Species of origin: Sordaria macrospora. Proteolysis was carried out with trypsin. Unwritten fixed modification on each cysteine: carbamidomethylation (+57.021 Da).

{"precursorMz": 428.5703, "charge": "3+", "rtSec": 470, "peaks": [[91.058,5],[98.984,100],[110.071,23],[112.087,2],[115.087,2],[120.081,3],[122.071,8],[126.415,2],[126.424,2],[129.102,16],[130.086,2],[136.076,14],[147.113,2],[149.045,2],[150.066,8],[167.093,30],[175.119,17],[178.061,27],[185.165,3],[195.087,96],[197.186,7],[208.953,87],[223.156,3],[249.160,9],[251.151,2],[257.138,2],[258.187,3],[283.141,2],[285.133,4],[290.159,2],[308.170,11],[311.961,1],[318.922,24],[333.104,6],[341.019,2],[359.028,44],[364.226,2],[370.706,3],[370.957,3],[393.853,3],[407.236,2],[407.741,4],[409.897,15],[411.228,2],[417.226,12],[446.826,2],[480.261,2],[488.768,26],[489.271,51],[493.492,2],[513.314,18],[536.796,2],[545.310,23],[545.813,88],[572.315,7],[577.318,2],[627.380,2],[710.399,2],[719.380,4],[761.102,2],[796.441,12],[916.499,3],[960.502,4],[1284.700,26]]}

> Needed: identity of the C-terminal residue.
Arginine, written R.

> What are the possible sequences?
GHIYSGRPQIR (near certain)

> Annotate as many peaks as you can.
immonium H: 110.071
immonium R-NH3: 112.087
immonium Y: 136.076
a2: 167.093
y1: 175.119
b2: 195.087
b3-H2O: 290.159
b3: 308.170
y7 2+: 407.236
y8-NH3 2+: 480.261
y8 2+: 488.768
y4: 513.314
y9-NH3 2+: 536.796
y9 2+: 545.310
y7-NH3: 796.441

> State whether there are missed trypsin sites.
No missed sites.